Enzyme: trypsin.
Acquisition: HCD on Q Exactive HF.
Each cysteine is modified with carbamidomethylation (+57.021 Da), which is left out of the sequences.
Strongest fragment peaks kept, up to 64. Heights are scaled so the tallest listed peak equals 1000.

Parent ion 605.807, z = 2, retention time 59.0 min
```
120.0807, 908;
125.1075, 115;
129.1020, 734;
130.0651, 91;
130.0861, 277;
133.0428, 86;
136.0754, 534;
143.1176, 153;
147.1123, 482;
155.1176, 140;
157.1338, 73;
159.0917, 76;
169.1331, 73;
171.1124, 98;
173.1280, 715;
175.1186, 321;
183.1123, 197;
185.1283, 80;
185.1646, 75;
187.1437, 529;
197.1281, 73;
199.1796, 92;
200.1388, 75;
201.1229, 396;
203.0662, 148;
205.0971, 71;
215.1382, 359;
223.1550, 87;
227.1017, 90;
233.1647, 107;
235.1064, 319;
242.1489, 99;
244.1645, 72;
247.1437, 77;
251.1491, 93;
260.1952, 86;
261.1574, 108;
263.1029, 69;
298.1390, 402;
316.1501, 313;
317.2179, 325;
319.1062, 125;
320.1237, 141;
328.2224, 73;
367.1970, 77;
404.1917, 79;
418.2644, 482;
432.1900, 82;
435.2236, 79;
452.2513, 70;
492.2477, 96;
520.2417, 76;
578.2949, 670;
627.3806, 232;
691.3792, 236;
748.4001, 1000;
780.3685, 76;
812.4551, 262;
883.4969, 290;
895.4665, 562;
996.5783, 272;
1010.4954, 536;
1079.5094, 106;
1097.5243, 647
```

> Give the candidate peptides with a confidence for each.
1. LSDFGLCTGLK (prob. 0.99)

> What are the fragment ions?
- y(7), 748.4001
- imm. F, 120.0807
- y(1)-H2O, 129.1020
- a(2), 173.1280
- y(5), 578.2949
- y(10), 1097.5243
- y(8), 895.4665
- y(9), 1010.4954
- y(4), 418.2644
- y(1), 147.1123
- b(3)-H2O, 298.1390
- b(2), 201.1229
- y(3), 317.2179
- DF-CO internal, 235.1064
- b(3), 316.1501
- y(1)-NH3, 130.0861
- y(6), 691.3792
- b(2)-H2O, 183.1123
- GL-CO internal, 143.1176
- SD internal, 203.0662
- DFG internal, 320.1237
- CTG internal, 319.1062
- y(10)-H2O, 1079.5094
- GL internal, 171.1124
- a(5), 492.2477
- y(2), 260.1952
- imm. C(cam), 133.0428
- GLCT internal, 432.1900
- b(5), 520.2417
- FG internal, 205.0971
- DF internal, 263.1029
Likely interfering peptide: TLLAGQPELLR (2+), giving y(1) 175.1186, b(2) 215.1382, b(3) 328.2224, y(5) 627.3806, y(7) 812.4551, y(8) 883.4969, y(9) 996.5783